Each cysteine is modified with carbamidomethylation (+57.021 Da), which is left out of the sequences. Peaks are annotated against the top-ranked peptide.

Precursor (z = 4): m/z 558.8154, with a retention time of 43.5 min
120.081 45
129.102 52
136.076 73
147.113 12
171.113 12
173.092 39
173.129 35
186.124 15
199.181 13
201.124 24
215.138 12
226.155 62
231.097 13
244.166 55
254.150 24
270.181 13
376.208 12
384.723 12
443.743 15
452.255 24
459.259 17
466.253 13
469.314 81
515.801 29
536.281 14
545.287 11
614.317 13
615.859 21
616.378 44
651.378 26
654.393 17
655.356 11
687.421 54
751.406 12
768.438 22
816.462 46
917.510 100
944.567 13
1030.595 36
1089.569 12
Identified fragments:
147.113,y1
244.166,y2
469.314,y4
616.378,y5
687.421,y6
816.462,y7
917.510,y8
459.259,y8(2+)
1030.595,y9
515.801,y9(2+)
615.859,y11(2+)
651.378,y12(2+)
171.113,b2
654.393,b6
768.438,b7
384.723,b7(2+)
466.253,b8(2+)
1089.569,b10
545.287,b10(2+)
129.102,y1-H2O
226.155,y2-H2O
751.406,b7-NH3
376.208,b7-NH3(2+)
536.281,b10-H2O(2+)
173.129,int(SI-CO)
186.124,int(GK)
201.124,int(SI)
215.138,int(IT)
231.097,int(TE)
120.081,imm(F)
136.076,imm(Y)
Best hit: LGKINQNYASIITEAFPKPK
Confidence: 0.99
Alternatives: none
Mods: none; Theoretical neutral mass: 2231.2314 Da; Share of listed intensity explained: 86%; Bond coverage: 14 of 19; Order not fixed by the main ion series: L1-G2, K3-Q6, P17-K18

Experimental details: The method of fragmentation was HCD. The sample consists of synthetic peptides.